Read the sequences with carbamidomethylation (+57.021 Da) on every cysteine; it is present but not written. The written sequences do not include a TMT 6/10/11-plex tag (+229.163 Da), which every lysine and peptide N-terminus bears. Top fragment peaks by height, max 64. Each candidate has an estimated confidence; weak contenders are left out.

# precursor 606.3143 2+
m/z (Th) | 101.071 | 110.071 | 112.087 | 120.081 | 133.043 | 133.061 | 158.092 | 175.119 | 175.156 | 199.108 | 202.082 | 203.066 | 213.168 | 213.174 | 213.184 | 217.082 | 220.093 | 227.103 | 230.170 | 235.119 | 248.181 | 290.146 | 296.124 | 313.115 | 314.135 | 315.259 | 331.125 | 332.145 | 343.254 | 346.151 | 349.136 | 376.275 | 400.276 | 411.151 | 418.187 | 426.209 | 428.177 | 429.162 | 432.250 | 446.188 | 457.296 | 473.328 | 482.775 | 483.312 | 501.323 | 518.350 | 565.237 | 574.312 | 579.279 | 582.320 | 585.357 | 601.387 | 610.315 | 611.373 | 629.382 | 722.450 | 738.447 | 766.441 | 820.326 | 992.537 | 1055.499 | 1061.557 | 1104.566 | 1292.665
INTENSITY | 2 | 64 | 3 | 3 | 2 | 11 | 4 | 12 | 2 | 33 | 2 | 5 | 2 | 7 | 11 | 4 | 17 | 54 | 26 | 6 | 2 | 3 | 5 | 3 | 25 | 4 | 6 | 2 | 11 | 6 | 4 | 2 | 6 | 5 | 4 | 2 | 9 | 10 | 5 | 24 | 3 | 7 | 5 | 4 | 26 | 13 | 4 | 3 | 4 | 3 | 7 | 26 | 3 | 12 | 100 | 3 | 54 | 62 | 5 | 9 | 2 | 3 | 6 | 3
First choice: LGTQHPESN [99%]
Formula: C48[13C]4H83N14[15N]O18
Mass error: -0.4 ppm
Share of listed intensity explained: 82%
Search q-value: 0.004
Precursor neutral mass: 1210.614 Da
Order not shown by the fragments: none
Ion assignments:
| m/z | ion |
|---|---|
| 101.071 | imm. Q |
| 110.071 | imm. H |
| 133.061 | y1 |
| 199.108 | int(PE-CO) |
| 202.082 | y2-H2O |
| 203.066 | y2-NH3 |
| 217.082 | int(ES) |
| 220.093 | y2 |
| 227.103 | int(PE) |
| 230.170 | intact tag |
| 235.119 | int(HP) |
| 296.124 | int(PES-H2O) |
| 314.135 | int(PES) |
| 315.259 | a1 |
| 331.125 | y3-H2O |
| 343.254 | b1 |
| 349.136 | y3 |
| 400.276 | b2 |
| 428.177 | y4-H2O |
| 429.162 | y4-NH3 |
| 432.250 | b6^2 |
| 446.188 | y4 |
| 473.328 | a3 |
| 483.312 | b3-H2O |
| 501.323 | b3 |
| 565.237 | y5-H2O |
| 601.387 | a4 |
| 611.373 | b4-H2O |
| 629.382 | b4 |
| 738.447 | a5 |
| 766.441 | b5 |
| 992.537 | b7 |
| 1061.557 | b8-H2O |

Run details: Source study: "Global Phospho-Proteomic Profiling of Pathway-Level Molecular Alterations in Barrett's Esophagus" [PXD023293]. Taxon: Homo sapiens. The sample: material: esophageal biopsy; multiplexed: Barrett's esophagus, paired adjacent normal and non-Barrett's control biopsies. For digestion, trypsin was used. Mass spectrometer used: Q Exactive HF-X. Fragments with a clear isotope pattern were recalculated as singly charged ions.